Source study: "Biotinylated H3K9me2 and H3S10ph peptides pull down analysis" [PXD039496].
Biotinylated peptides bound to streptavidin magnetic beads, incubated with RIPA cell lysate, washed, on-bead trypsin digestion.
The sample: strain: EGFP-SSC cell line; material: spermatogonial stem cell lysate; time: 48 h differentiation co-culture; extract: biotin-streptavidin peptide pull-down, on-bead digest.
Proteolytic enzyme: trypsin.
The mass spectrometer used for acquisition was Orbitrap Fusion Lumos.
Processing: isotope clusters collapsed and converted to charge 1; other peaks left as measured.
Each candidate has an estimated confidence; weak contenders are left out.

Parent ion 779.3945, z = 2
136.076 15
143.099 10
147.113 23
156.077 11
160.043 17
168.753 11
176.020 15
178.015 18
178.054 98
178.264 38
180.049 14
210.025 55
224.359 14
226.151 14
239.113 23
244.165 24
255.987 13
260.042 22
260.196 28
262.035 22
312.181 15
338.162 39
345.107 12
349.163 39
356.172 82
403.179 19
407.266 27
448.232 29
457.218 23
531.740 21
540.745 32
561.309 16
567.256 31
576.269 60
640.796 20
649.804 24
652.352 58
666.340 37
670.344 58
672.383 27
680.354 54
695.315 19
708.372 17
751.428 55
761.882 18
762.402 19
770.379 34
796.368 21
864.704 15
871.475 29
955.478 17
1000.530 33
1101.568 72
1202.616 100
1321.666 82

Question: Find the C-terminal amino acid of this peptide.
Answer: The residue is lysine (K).

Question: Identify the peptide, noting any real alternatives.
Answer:
#1 AFHTTEAQHQFLK [99%]

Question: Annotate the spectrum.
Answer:
ion	m/z
y1	147.113
y2	260.196
y3	407.266
y5	672.383
y7	871.475
y8	1000.530
y9	1101.568
y10	1202.616
y11^2	670.344
b3	356.172
b4	457.218
b10^2	576.269
b11^2	649.804
y11-H2O	1321.666
b3-H2O	338.162
b10-H2O^2	567.256
b11-H2O^2	640.796
prec-H2O^2	770.379
int(HT)	239.113

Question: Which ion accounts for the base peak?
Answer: The m/z 1202.616 peak is y10, meaning the last 10 residues (TTEAQHQFLK), charge 1+.

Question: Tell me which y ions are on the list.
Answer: y1, y2, y3, y5, y7, y8, y9, y10 and y11.

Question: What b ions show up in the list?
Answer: b3, b4, b10 and b11.